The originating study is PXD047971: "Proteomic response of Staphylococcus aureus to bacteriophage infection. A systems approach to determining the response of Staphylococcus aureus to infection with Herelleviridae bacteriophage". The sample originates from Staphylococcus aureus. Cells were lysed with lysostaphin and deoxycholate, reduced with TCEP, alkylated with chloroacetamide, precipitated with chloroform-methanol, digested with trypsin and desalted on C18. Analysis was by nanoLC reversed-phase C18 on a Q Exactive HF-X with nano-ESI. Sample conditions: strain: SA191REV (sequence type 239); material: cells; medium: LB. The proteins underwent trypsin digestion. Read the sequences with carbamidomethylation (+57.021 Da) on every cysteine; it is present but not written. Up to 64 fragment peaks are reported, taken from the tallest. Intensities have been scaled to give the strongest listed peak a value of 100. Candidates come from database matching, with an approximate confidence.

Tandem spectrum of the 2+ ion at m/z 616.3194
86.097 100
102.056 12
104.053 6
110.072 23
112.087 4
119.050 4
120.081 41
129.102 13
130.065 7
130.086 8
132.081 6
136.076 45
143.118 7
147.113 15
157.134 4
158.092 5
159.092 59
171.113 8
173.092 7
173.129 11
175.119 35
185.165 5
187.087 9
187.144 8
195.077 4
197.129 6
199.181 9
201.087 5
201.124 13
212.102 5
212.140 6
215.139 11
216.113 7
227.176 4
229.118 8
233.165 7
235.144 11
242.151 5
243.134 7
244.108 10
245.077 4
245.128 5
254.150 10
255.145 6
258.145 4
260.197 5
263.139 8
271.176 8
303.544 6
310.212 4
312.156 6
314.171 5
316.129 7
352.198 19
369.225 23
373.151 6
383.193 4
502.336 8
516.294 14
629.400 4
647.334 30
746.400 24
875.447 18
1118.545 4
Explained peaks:
- L/I immonium, 86.097
- E immonium, 102.056
- M immonium, 104.053
- R-NH3 immonium, 112.087
- F immonium, 120.081
- a2, 143.118
- y1-NH3, 158.092
- W immonium, 159.092
- b2, 171.113
- y1, 175.119
- EV-CO internal, 201.124
- GW-CO internal, 216.113
- EV internal, 229.118
- GW internal, 244.108
- FP internal, 245.128
- y2-NH3, 255.145
- WE internal, 316.129
- y3-NH3, 352.198
- y3, 369.225
- GWE internal, 373.151
- y4, 516.294
- y5, 647.334
- y6, 746.400
- y7, 875.447
- y9, 1118.545
Plausible peptides:
1. LGWEVMFPPR: 99%
Modified residues: none
Monoisotopic mass: 1230.6219 Da
Precursor mass error: +1.9 ppm
Matched intensity: 59%
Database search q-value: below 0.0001
Observed mass: 1230.624 Da
Residues whose order the peaks leave open: none